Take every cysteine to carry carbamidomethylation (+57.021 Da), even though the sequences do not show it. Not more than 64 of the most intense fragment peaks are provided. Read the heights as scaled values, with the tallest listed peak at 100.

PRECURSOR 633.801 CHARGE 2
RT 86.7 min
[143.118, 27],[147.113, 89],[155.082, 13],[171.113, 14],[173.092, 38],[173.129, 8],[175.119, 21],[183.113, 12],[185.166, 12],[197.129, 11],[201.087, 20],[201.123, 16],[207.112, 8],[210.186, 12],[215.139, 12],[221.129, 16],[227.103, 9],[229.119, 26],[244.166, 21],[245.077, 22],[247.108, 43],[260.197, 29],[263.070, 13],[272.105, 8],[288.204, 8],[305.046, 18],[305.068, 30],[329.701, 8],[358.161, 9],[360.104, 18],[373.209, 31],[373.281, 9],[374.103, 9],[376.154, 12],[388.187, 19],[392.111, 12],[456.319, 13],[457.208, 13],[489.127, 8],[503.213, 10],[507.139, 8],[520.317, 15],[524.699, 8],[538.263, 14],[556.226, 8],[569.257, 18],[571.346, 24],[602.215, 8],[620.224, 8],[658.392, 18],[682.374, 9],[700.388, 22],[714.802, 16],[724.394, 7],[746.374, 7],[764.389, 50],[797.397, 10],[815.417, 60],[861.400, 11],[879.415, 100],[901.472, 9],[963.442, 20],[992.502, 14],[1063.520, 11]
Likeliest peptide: (pyro)-QYLDEDM(ox)LLK
Posterior probability: 0.99
Calculated monoisotopic mass: 1265.5850 Da; Matched intensity: 49%; Source protein: Secretogranin-2 (Scg2, Q03517); Measured neutral mass: 1265.587 Da; Order not fixed by the main ion series: Q1-Y2, E5-D6
Fragment matches: [(147.113, "y_1"), (260.197, "y_2"), (373.281, "y_3"), (520.317, "y_4"), (764.389, "y_6"), (879.415, "y_7"), (992.502, "y_8"), (388.187, "b_3"), (503.213, "b_4"), (456.319, "y_4-CH4SO"), (571.346, "y_5-CH4SO"), (700.388, "y_6-CH4SO"), (746.374, "y_6-H2O"), (815.417, "y_7-CH4SO"), (861.400, "y_7-H2O"), (247.108, "a_2"), (358.161, "int(LDE)"), (360.104, "int(DED)"), (374.103, "int(EDM(ox)-H2O)"), (376.154, "int(DM(ox)L)"), (392.111, "int(EDM(ox))"), (507.139, "int(DEDM(ox))")]

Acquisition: Material from Mus musculus was analysed. Conditions of this sample: material: cerebrospinal fluid. The enzyme used for digestion was trypsin. The peptide ions were fragmented by HCD; the mass spectrometer was Q Exactive HF.